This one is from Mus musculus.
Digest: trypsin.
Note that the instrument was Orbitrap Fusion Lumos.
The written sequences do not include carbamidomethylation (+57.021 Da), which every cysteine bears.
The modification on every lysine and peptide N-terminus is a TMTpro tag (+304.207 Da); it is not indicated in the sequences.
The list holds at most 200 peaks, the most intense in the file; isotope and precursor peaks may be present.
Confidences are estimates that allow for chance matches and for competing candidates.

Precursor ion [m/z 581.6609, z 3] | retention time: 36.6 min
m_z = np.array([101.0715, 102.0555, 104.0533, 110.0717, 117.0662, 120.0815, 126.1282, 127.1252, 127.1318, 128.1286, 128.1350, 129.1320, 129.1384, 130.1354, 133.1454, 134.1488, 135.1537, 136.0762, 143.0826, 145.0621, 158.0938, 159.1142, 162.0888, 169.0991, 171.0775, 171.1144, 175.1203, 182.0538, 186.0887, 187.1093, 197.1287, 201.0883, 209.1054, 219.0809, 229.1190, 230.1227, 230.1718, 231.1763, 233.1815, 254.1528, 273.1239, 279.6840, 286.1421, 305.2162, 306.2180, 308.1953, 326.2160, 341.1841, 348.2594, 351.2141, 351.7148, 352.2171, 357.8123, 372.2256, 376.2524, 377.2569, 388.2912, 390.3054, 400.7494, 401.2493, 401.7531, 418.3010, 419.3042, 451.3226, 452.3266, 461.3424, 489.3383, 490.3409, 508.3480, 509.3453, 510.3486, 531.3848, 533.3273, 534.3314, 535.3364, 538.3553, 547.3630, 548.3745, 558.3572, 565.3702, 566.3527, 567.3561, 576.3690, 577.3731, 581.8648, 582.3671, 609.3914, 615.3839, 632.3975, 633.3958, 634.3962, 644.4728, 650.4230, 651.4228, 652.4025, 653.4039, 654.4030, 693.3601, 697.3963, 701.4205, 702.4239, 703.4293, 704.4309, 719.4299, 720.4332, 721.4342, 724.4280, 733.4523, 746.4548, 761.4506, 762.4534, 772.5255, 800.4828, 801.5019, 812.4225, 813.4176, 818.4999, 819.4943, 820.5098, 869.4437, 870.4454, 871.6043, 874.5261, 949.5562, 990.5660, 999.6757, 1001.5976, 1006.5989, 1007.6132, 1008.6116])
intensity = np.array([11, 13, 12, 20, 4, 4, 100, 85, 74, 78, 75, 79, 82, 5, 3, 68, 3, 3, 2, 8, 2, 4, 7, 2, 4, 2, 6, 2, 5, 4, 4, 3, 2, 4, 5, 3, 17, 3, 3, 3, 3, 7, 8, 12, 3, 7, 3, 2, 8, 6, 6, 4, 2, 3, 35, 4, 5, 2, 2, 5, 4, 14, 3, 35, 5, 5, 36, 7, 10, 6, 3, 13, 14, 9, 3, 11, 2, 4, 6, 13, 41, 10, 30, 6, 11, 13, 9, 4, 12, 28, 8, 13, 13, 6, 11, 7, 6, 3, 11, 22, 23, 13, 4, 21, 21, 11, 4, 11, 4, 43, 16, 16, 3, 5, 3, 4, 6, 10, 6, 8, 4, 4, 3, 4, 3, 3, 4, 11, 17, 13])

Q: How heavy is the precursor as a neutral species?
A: Neutral mass = 3 × (m/z − 1.00728) = 1741.961 Da.

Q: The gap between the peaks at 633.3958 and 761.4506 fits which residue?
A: For a gap of 128.0548, the match is glutamine (Q), with residue mass 128.0586.

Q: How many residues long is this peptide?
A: 11 amino acid residues.

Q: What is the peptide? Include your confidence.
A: AISGQLGDMDK (near certain, 99%)

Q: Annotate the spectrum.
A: imm(Q) = 101.0715; imm(M) = 104.0533; reporter ion = 126.1282; reporter ion = 127.1252; reporter ion = 127.1318; reporter ion = 128.1286; reporter ion = 128.1350; reporter ion = 129.1320; reporter ion = 129.1384; reporter ion = 130.1354; reporter ion = 133.1454; reporter ion = 134.1488; reporter ion = 135.1537; int LGD = 286.1421; tag ion = 305.2162; tag ion M+1 = 306.2180; a1 = 348.2594; b1 = 376.2524; b1 M+1 = 377.2569; y1 = 451.3226; y1 M+1 = 452.3266; a2 = 461.3424; b2 = 489.3383; b2 M+1 = 490.3409; a3 = 548.3745; b3-H2O = 558.3572; y2 = 566.3527; y2 M+1 = 567.3561; b3 = 576.3690; b3 M+1 = 577.3731; b4-H2O = 615.3839; b4 = 633.3958; b4 M+1 = 634.3962; y3 = 697.3963; a5 = 733.4523; b5 = 761.4506; b5 M+1 = 762.4534; y4 = 812.4225; y5 = 869.4437; y5 M+1 = 870.4454; b6 = 874.5261
Likely interfering peptide: IDVSVEAASGGK [z=3] - y2 = 508.3480; b2 = 533.3273; y3 = 565.3702; b3 = 632.3975; y4 = 652.4025; b4 = 719.4299; b5 = 818.4999